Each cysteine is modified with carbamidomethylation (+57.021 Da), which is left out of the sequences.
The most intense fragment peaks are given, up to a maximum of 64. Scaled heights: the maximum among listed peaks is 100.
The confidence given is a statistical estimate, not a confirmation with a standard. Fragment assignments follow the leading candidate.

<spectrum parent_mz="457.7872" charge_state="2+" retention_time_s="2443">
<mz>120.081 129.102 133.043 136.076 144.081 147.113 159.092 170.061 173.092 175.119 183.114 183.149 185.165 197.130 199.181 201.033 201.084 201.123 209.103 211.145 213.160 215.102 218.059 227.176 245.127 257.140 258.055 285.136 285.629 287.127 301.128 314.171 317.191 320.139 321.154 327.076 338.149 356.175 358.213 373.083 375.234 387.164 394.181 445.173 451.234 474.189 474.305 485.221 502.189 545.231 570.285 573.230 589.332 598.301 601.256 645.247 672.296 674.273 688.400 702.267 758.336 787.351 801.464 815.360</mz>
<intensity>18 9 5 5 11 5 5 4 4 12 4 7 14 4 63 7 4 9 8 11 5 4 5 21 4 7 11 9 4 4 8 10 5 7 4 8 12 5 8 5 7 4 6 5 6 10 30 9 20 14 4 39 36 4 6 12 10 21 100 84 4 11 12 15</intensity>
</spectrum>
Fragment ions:
175.119  y1
375.234  y3
474.305  y4
589.332  y5
688.400  y6
227.176  b2
245.127  y2-NH3
358.213  y3-NH3
199.181  a2
314.171  int. VDV
Sequence: LIVDVLSR
P(correct): 99%
PTMs: none | Elemental formula: C41H75N11O12 | Calculated mass: 913.5597 Da | Precursor error: +0.2 ppm | Cleavages seen: 5 of 7 | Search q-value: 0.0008 | Protein: N-acetylglutamate synthase, mitochondrial (Nags, Q8R4H7) | Species: Mus musculus | Order taken from the database: L6-S7

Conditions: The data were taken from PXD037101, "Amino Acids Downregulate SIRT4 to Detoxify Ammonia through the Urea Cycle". Sampled organism(s): Mus musculus. The study asks how amino acids regulate ammonia removal and shows that SIRT4 removes lysine carbamylation from ornithine transcarbamylase (OTC K307) to inactivate it. These two runs are carbamyl-lysine-enriched peptide analyses of mouse liver, used to screen for carbamylated proteins. Sample details: material: liver; extract: carbamyl-lysine peptide immunoenrichment. enzyme=trypsin. Recorded with HCD fragmentation (instrument: Orbitrap Fusion Lumos).